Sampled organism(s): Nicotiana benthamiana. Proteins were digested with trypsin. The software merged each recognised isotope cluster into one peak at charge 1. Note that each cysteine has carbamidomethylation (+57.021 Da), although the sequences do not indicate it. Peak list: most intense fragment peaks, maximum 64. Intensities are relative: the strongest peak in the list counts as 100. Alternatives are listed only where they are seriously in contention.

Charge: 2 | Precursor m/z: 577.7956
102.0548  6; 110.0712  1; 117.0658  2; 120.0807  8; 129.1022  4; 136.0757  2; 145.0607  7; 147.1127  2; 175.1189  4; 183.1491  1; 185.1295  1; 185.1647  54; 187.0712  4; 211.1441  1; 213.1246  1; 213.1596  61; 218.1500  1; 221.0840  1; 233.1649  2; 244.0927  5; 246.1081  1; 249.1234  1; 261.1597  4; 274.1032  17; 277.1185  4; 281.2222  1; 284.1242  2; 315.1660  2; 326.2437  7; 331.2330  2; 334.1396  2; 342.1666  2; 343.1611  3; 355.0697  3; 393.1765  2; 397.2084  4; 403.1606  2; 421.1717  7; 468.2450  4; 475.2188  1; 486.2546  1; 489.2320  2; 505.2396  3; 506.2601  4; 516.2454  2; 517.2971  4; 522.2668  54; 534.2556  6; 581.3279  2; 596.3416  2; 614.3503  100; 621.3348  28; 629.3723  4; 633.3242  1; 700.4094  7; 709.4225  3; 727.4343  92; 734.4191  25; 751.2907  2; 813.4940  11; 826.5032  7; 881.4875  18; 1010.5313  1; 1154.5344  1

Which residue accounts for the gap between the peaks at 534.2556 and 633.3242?
A difference of 99.0686 is observed; it matches valine (V), residue mass 99.0684.

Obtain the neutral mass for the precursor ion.
Using (m/z − 1.00728) × 2, the mass is 1153.577 Da.

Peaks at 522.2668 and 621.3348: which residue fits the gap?
Here the gap is 99.0680, a match for valine (V) with its residue mass of 99.0684.

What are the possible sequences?
SGEFLVPSYR
Confidence: 99%

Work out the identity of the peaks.
175.1189 = y1 | 522.2668 = y4 | 621.3348 = y5 | 734.4191 = y6 | 881.4875 = y7 | 1010.5313 = y8 | 145.0607 = b2 | 274.1032 = b3 | 421.1717 = b4 | 534.2556 = b5 | 633.3242 = b6 | 505.2396 = y4-NH3 | 403.1606 = b4-H2O | 516.2454 = b5-H2O | 117.0658 = a2 | 246.1081 = a3 | 393.1765 = a4 | 506.2601 = a5 | 334.1396 = int GEF | 102.0548 = imm E | 120.0807 = imm F | 136.0757 = imm Y

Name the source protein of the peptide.
Oxygen-evolving enhancer protein 1, chloroplastic (PSBO, Q40459, Nicotiana tabacum), residues 228 to 237 (shared; other genes: 13).

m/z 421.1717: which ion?
Ion: b4. m/z: 421.1717. Corresponds to the first 4 residues (SGEF), charge 1+.

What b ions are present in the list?
b2, b3, b4, b5 and b6.

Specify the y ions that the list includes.
y1, y4, y5, y6, y7 and y8.